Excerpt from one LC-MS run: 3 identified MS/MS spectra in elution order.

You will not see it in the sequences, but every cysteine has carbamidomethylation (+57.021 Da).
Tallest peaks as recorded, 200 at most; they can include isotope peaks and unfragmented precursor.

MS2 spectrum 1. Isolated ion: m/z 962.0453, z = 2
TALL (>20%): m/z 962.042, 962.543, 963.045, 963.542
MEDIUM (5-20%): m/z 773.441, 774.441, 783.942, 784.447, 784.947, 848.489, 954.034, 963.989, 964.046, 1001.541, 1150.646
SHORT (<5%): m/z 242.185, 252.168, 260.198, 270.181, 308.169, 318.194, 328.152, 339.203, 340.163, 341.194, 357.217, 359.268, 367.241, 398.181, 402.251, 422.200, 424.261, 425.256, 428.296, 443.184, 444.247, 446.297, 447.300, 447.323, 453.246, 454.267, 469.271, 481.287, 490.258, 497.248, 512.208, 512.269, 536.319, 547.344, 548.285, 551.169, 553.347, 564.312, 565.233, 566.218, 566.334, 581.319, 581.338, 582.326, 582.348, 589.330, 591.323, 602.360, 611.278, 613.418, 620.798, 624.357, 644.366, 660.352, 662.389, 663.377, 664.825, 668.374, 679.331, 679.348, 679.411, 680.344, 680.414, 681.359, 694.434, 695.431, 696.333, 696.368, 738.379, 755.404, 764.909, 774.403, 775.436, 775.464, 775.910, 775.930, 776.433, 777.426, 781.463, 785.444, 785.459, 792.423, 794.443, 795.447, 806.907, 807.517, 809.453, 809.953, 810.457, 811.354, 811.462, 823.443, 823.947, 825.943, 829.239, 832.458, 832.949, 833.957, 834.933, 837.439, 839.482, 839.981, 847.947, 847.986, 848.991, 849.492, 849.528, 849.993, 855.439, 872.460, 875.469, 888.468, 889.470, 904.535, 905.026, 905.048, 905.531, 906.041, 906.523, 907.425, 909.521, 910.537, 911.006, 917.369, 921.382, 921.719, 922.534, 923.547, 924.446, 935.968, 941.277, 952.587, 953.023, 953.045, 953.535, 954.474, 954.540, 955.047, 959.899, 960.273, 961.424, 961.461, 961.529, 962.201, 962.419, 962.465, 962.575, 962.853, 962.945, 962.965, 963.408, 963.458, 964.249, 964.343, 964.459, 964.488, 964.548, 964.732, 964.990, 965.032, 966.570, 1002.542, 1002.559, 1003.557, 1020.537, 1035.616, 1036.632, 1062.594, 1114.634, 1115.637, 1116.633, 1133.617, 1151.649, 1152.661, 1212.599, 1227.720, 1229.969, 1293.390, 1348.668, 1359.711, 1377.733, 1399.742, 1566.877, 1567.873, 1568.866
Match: DIKPQNLLLDPETSVLK
ID confidence: confident, 98%
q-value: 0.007
Assigned peaks: 242.185 y2-H2O, 260.198 y2, 328.152 int PET, 339.203 b3-H2O, 340.163 int PQN, 357.217 b3, 359.268 y3, 446.297 y4, 447.300 y4 13C, 453.246 int PQNL, 454.267 b4, 547.344 y5, 564.312 b5-H2O, 566.334 int PQNLL, 582.326 b5, 624.357 b11++, 662.389 y12-H2O++, 668.374 a6, 679.348 b6-NH3, 679.411 int PQNLLL, 680.414 int PQNLLL 13C, 696.368 b6, 773.441 y7, 774.403 b14-NH3++, 774.441 y7 13C, 781.463 a7, 783.942 y14++, 784.447 y14++ 13C, 784.947 y14++ 13C2, 785.444 y14++ 13C3, 792.423 b7-NH3, 809.453 b7, 810.457 b7 13C, 811.462 b7 13C2, 823.443 b15-H2O++, 823.947 b15-NH3++, 832.458 b15++, 839.482 y15-NH3++, 839.981 y15-NH3++ 13C, 847.986 y15++, 848.489 y15++ 13C, 848.991 y15++ 13C2, 849.492 y15++ 13C3, 888.468 y8, 904.535 y16++, 922.534 b8, 953.045 precursor-H2O++, 953.535 precursor-NH3++, 962.042 precursor++, 1001.541 y9, 1002.542 y9 13C, 1035.616 b9, 1114.634 y10, 1115.637 y10 13C, 1116.633 y10 13C2, 1133.617 b10-NH3, 1150.646 b10, 1151.649 b10 13C, 1152.661 b10 13C2, 1227.720 y11, 1359.711 b12-NH3, 1566.877 y14, 1567.873 y14 13C, 1568.866 y14 13C2

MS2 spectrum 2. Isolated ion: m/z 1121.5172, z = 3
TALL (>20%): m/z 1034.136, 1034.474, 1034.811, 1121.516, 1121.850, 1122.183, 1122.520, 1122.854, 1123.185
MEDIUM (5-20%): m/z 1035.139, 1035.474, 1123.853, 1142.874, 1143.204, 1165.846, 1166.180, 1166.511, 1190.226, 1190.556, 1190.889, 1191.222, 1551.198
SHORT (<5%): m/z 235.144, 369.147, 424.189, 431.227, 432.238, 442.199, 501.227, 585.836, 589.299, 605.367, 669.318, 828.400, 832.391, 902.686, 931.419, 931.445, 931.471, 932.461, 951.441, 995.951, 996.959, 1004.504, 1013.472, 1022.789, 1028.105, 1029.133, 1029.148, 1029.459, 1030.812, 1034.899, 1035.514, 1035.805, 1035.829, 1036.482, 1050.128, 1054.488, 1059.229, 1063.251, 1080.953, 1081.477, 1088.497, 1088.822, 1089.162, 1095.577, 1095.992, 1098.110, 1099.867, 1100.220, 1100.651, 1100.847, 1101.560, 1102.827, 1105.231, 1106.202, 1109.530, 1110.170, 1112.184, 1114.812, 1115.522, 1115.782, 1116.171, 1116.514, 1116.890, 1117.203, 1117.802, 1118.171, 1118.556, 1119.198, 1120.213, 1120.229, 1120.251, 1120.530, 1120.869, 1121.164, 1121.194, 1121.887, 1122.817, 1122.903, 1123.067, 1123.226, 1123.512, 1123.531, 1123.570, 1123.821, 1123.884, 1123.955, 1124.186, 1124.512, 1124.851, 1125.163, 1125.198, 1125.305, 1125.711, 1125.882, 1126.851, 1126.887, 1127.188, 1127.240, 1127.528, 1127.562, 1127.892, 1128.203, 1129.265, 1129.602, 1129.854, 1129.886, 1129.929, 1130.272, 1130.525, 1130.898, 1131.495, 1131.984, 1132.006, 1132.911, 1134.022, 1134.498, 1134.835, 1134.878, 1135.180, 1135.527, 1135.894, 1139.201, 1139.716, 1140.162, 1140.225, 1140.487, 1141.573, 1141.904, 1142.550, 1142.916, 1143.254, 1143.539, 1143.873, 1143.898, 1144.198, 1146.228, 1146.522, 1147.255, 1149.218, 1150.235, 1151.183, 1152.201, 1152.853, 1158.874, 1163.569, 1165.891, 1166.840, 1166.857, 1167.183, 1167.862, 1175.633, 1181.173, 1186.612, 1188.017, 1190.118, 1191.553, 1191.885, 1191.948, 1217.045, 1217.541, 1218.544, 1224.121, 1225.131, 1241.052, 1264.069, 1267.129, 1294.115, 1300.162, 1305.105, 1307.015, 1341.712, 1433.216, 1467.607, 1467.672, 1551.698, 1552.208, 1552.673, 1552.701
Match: VYPAGTDQVGLTGDSPYHIM(ox)FGPDICGYSTK
ID confidence: probable, 90%
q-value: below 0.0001
Assigned peaks: 235.144 a2, 431.227 b4, 589.299 b6, 828.400 y7, 832.391 b8, 931.445 b9, 951.441 y16++, 1034.136 y29+++, 1034.474 y29+++ 13C, 1034.811 y29+++ 13C2, 1035.139 y29+++ 13C3, 1080.953 y19++, 1088.497 y30+++, 1101.560 b11, 1115.522 precursor-H2O+++, 1121.516 precursor+++, 1121.850 precursor+++ 13C, 1122.183 precursor+++ 13C2, 1122.520 precursor+++ 13C3, 1131.495 y20++, 1132.006 y20++ 13C, 1188.017 y21++

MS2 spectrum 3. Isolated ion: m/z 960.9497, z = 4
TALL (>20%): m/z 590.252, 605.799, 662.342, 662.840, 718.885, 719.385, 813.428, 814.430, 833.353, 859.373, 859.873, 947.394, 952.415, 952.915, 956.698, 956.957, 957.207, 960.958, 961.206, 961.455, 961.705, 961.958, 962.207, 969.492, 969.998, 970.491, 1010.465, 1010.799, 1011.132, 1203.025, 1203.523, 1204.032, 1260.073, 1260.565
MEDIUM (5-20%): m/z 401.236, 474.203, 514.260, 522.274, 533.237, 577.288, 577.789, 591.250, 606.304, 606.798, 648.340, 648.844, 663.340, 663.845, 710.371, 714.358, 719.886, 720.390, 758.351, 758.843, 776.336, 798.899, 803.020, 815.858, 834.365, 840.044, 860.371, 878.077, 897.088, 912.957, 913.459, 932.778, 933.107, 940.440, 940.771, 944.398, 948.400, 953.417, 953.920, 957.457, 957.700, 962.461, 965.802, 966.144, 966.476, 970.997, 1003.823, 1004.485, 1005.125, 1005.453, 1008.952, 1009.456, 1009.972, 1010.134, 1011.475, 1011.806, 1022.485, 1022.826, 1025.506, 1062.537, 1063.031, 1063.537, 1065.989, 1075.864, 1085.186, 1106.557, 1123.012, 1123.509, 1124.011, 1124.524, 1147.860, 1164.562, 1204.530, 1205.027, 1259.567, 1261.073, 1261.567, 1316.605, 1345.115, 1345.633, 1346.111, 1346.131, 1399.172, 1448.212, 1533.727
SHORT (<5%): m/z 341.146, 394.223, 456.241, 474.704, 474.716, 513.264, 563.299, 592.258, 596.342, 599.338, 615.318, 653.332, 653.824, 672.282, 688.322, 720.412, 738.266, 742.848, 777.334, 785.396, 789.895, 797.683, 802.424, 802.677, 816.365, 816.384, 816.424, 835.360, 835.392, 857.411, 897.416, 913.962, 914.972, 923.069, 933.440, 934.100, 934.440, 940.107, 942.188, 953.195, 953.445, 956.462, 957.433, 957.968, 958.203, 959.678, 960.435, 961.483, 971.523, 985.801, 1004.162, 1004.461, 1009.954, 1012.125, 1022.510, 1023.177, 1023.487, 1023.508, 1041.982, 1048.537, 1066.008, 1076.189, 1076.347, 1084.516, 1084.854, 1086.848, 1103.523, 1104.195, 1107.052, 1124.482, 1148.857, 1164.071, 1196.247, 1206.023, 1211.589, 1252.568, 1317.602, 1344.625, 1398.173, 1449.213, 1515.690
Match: IMRPTDVPDQGLLCDLLWSDPDKEVNGWGENDR
ID confidence: confident, 99%
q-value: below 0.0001
Assigned peaks: 341.146 int PDQ, 401.236 b3, 474.203 y8++, 474.704 y8++ 13C, 513.264 b9++, 533.237 y4, 577.288 b10++, 577.789 b10++ 13C, 590.252 y5, 591.250 y5 13C, 592.258 y5 13C2, 599.338 b5, 605.799 b11++, 606.304 b11++ 13C, 653.332 b12-H2O++, 653.824 b12-NH3++, 662.342 b12++, 662.840 b12++ 13C, 663.340 b12++ 13C2, 663.845 b12++ 13C3, 710.371 b13-NH3++, 714.358 b6, 718.885 b13++, 719.385 b13++ 13C, 719.886 b13++ 13C2, 720.390 b13++ 13C3, 758.351 y13++, 776.336 y6, 777.334 y6 13C, 789.895 b14-H2O++, 798.899 b14++, 813.428 b7, 814.430 b7 13C, 815.858 y14++, 816.365 y14++ 13C, 833.353 y7, 840.044 y21+++, 859.373 y15++, 859.873 y15++ 13C, 860.371 y15++ 13C2, 912.957 b16++, 913.459 b16++ 13C, 913.962 b16++ 13C2, 947.394 y8, 948.400 y8 13C, 952.415 y16++, 952.915 y16++ 13C, 953.417 y16++ 13C2, 953.920 y16++ 13C3, 956.462 precursor-H2O++++, 956.698 precursor-NH3++++, 956.957 precursor-NH3++++ 13C, 957.207 precursor-NH3++++ 13C2, 957.457 precursor-NH3++++ 13C3, 960.958 precursor++++, 961.206 precursor++++ 13C, 961.455 precursor++++ 13C2, 961.705 precursor++++ 13C3, 969.492 b17++, 969.998 b17++ 13C, 970.491 b17++ 13C2, 970.997 b17++ 13C3, 1008.952 y17++, 1009.456 y17++ 13C, 1009.954 y17++ 13C2, 1010.134 y26+++, 1010.465 y26+++ 13C, 1010.799 y26+++ 13C2, 1011.132 y26+++ 13C3, 1022.485 b27+++, 1022.826 b27+++ 13C, 1025.506 b9, 1062.537 b18++, 1063.031 b18++ 13C, 1063.537 b18++ 13C2, 1084.516 b28+++, 1084.854 b28+++ 13C, 1085.186 b28+++ 13C2, 1103.523 b29+++, 1123.012 y19++, 1123.509 y19++ 13C, 1124.011 y19++ 13C2, 1203.025 y20++, 1203.523 y20++ 13C, 1204.032 y20++ 13C2, 1204.530 y20++ 13C3, 1259.567 y21++, 1260.073 y21++ 13C, 1260.565 y21++ 13C2, 1261.073 y21++ 13C3, 1344.625 y23++, 1345.115 y23++ 13C, 1398.173 b24++, 1515.690 y13

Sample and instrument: The sample was prepared from Adineta vaga. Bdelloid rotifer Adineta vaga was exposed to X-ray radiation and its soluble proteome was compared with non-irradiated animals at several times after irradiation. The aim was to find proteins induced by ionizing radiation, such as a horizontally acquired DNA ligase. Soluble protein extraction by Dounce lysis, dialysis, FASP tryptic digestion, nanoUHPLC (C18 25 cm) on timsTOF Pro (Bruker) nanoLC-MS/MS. The sample: material: whole animal soluble protein extract. Enzyme: trypsin. Run on timsTOF Pro.